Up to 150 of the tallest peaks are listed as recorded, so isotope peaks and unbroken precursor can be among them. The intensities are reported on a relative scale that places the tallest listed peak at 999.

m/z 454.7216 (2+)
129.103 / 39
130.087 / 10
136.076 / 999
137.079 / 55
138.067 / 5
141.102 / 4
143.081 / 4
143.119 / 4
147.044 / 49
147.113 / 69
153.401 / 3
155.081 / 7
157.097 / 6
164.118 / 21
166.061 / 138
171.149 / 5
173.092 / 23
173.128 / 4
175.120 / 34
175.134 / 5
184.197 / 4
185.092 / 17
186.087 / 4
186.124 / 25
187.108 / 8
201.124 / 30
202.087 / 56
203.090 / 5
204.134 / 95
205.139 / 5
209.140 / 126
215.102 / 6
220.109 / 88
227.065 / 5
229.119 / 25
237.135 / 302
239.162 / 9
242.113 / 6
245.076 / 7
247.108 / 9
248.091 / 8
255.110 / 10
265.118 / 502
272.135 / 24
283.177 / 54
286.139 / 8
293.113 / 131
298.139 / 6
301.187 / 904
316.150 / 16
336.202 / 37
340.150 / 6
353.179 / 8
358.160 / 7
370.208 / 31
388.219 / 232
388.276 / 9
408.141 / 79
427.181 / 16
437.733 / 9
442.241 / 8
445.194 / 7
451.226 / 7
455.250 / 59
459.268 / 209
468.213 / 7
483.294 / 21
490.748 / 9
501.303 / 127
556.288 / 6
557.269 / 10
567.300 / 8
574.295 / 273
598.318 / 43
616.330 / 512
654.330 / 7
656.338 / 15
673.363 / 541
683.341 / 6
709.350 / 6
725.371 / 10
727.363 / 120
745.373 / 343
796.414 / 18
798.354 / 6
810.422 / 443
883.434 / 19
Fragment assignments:
147.113 y1
204.134 y2
301.187 y3
388.219 y4
501.303 y5
616.330 y6
745.373 y7
293.113 b2
408.141 b3
129.103 y1-H2O
130.087 y1-NH3
186.124 y2-H2O
187.108 y2-NH3
283.177 y3-H2O
370.208 y4-H2O
483.294 y5-H2O
598.318 y6-H2O
727.363 y7-H2O
265.118 a2
155.081 internal PG
157.097 internal SP-CO
173.128 internal LS-CO
185.092 internal SP
201.124 internal LS
227.065 internal ED-H2O
229.119 internal DL
242.113 internal SPG
245.076 internal ED
298.139 internal DLS-H2O
316.150 internal DLS
340.150 internal EDL-H2O
358.160 internal EDL
445.194 internal EDLS
136.076 immonium Y
137.079 immonium Y iso1
205.139 y2 iso1
Best candidate: YEDLSPGK (confidence 0.99)
Mass error: -0.1 ppm; Share of listed intensity explained: 63%; Bonds covered: 7 of 7; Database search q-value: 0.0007; Observed mass: 907.429 Da; Order taken from the database: none

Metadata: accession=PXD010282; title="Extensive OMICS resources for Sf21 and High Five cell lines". The study covers Spodoptera frugiperda and Trichoplusia ni. Proteins were cut into peptides with trypsin. Processing: isotope clusters collapsed and converted to charge 1; other peaks left as measured.